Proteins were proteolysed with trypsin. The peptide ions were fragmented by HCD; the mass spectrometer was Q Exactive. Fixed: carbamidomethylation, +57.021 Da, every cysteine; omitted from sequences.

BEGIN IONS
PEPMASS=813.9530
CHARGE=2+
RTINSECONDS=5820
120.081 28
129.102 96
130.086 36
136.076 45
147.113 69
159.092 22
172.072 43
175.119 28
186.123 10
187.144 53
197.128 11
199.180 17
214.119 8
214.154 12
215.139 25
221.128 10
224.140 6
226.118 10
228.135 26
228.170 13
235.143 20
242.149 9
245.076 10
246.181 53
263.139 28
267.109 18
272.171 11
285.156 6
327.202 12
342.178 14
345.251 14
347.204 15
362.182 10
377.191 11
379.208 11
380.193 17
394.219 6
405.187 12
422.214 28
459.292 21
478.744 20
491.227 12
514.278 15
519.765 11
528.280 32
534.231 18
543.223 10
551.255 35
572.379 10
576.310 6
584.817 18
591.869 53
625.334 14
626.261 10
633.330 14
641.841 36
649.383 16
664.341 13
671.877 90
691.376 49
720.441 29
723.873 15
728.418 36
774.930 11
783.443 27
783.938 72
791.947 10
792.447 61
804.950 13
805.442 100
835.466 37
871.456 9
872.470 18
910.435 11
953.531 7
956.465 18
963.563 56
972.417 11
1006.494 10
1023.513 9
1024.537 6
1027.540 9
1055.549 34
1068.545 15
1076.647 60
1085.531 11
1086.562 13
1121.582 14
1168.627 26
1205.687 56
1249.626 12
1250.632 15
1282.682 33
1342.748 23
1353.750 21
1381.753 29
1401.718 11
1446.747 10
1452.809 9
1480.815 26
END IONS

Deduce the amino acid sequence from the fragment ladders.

Converting the precursor at m/z 813.9530 (2+) to neutral mass gives 1625.891 Da.

From the C-terminus, the y series, with water plus one proton (19.018) as its origin:
y1 175.119: +156.101 = R
y3 347.204: +172.085 = a gap (could be A + T, in either order)
y ion 720.441: +373.237 = a stretch that the mass alone does not identify
y ion 835.466: +115.025 = D
y ion 963.563: +128.097 = K
y ion 1076.647: +113.084 = L/I
y ion 1205.687: +129.040 = E
y ion 1342.748: +137.061 = H
Final y -> MH+: 284.15 = a gap (could be Q + R, in either order)

b series read N-terminus first; origin at a proton (1.007):
b ion 172.072: +171.065 = a gap (could be G + N, in either order)
b ion 285.156: +113.084 = L/I
b ion 422.214: +137.058 = H
b ion 551.255: +129.041 = E
b ion 664.341: +113.086 = L/I
b ion 1381.753: +717.412 = a stretch that the mass alone does not identify
From the final b ion to the whole peptide (MH+ minus water): 227.14 = a gap (could be A + R, or L/I + N, or Q + V, in either order)

Across the two ladders, b 1381.753 to the complement of y 347.204: 101.05 = T
Across the two ladders, b 1381.753 to the complement of y 175.119: 71.03 = A

Combined: <gap 171.065>LHELKD<gap 373.237>TAR. These steps give only the mass of each gap. Any L could be I.

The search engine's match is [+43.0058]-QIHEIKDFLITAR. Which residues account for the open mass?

- [+43.0058]-Q: calculated 171.064, observed 171.065
- FLI: calculated 373.237, observed 373.237
The whole peptide comes to 1625.889 Da, against 1625.891 measured.

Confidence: 90%
Peak annotations: 120.081 [imm F] | 172.072 [b1] | 175.119 [y1] | 285.156 [b2] | 347.204 [y3] | 362.182 [internal IHE-H2O] | 380.193 [internal IHE] | 394.219 [a3] | 405.187 [b3-NH3] | 422.214 [b3] | 534.231 [b4-NH3] | 551.255 [b4] | 664.341 [b5] | 671.877 [y11++] | 691.376 [b11++] | 720.441 [y6] | 728.418 [y12++] | 804.950 [prec-H2O++] | 805.442 [prec-NH3++] | 835.466 [y7] | 963.563 [y8] | 1076.647 [y9] | 1205.687 [y10] | 1342.748 [y11] | 1353.750 [a11] | 1381.753 [b11]